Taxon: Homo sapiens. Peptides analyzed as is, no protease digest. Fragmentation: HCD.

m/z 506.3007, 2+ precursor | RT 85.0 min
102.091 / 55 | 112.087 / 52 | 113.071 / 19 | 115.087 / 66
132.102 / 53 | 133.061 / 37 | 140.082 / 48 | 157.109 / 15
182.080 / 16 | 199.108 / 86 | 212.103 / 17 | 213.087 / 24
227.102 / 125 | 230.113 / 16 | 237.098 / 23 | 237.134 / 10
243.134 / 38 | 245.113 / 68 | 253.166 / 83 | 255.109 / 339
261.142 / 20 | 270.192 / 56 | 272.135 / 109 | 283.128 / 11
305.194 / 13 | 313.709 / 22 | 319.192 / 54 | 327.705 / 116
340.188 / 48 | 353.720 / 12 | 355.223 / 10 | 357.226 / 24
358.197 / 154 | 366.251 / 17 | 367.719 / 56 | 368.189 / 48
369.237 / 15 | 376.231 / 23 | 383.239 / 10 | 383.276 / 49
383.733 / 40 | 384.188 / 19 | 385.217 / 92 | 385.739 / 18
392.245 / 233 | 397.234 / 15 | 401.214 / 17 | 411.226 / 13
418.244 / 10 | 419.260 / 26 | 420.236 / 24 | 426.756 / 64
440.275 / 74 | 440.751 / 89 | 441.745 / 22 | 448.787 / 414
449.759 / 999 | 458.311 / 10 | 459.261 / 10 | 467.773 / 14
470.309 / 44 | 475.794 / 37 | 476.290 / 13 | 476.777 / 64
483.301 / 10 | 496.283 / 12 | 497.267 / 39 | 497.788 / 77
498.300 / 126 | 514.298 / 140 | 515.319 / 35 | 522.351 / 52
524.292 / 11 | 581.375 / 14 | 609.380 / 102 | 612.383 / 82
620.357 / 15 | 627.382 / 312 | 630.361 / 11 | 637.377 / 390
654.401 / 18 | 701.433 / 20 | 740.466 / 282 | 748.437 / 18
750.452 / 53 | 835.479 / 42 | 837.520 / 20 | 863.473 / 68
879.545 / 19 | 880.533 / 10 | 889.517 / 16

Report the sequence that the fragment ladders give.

Given a precursor m/z of 506.3007 and a charge of 2+, the neutral mass equals 1010.587 Da.

y fragments, read from the C-terminus, starting with one water and one proton (19.018):
y1 132.102: +113.084 = L/I
y2 261.142: +129.040 = E
y3 358.197: +97.055 = P
y4 514.298: +156.101 = R
y5 627.382: +113.084 = L/I
y6 740.466: +113.084 = L/I
End of the y ladder to MH+: 271.13 = a gap that fits D + R (order open)

Starting from a proton (1.007), the b series reads from the N-terminus:
b2 272.135: +271.128 = a gap that fits D + R (order open)
b3 385.217: +113.082 = L/I
b4 498.300: +113.083 = L/I
b5 654.401: +156.101 = R
The gap from the last b ion to the whole peptide (MH+, less water) is 339.18, which corresponds to a gap that this step does not resolve

Partial sequence: [271.128 Da]LLRPEL. L stands for leucine or isoleucine, which have the same mass.

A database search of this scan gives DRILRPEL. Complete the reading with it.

DR weighs 271.128, for the gap of 271.128.
The whole peptide comes to 1010.587 Da, against 1010.587 measured.

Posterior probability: 99%
Interpreted peaks:
  112.087 imm. R-NH3
  132.102 y1
  199.108 int PE-CO
  227.102 int PE
  243.134 y2-H2O
  255.109 b2-NH3
  261.142 y2
  270.192 int RI
  272.135 b2
  319.192 b5-NH3(2+)
  327.705 b5(2+)
  340.188 y3-H2O
  357.226 a3
  358.197 y3
  367.719 b6-NH3(2+)
  368.189 b3-NH3
  376.231 b6(2+)
  383.276 int RIL
  385.217 b3
  440.275 y7-NH3(2+)
  440.751 b7(2+)
  448.787 y7(2+)
  470.309 a4
  496.283 y4-H2O
  497.267 y4-NH3
  497.788 precursor-NH3(2+)
  498.300 b4
  514.298 y4
  627.382 y5
  637.377 b5-NH3
  654.401 b5
  740.466 y6
  863.473 b7-NH3
  879.545 y7-NH3